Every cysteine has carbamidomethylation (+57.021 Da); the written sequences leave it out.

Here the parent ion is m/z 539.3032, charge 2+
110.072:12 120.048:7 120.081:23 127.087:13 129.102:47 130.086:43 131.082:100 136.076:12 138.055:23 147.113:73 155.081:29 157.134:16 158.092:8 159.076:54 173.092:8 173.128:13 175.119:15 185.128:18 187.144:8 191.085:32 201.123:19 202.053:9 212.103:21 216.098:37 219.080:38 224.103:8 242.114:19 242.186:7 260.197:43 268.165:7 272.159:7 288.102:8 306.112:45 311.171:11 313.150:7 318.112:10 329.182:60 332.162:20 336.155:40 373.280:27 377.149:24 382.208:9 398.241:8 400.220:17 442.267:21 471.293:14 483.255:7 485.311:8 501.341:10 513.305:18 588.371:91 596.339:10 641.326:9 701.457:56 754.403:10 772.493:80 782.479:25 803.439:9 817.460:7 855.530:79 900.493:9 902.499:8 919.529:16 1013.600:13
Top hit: SAM[+15.9949]AISQLLK (99%)
Chemical formula: C46H84N12O15S
Calculated mass: 1076.5900 Da
Precursor mass error: +1.7 ppm
Intensity explained: 74%
Bond coverage: 8 of 9
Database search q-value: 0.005
Precursor neutral mass: 1076.592 Da
Cleavage: one end was not made by the enzyme
Matched peaks: y1-H2O = 129.102; y1-NH3 = 130.086; a2 = 131.082; y1 = 147.113; int. AI-CO = 157.134; b2 = 159.076; int. IS-CO = 173.128; int. AI = 185.128; int. AM[+15.9949]-CO = 191.085; int. IS = 201.123; int. SQ = 216.098; int. AM[+15.9949] = 219.080; b3-CH4SO = 242.114; y2-H2O = 242.186; y2 = 260.197; int. AIS = 272.159; b3-H2O = 288.102; b3 = 306.112; int. ISQ-H2O = 311.171; b4-CH4SO = 313.150; int. ISQ = 329.182; int. M[+15.9949]AI = 332.162; y3 = 373.280; b4 = 377.149; int. AISQ = 400.220; int. ISQL = 442.267; y4 = 501.341; y5 = 588.371; b7-CH4SO = 641.326; y6 = 701.457; y7 = 772.493; y8-CH4SO = 855.530; y8-NH3 = 902.499; y8 = 919.529

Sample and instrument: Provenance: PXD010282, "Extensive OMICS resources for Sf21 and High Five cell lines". Organisms in this study: Spodoptera frugiperda and Trichoplusia ni. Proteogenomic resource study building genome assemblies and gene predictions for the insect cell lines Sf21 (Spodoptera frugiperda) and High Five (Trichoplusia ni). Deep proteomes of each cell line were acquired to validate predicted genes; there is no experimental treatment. Recorded for this sample: strain: Sf21; material: cells; extract: tryptic peptides, high pH reversed-phase prefractionated; method: MaxQuant Andromeda peak list, HCD FTMS. Peptides were generated by digestion with trypsin. Processing: isotope clusters collapsed and converted to charge 1; other peaks left as measured.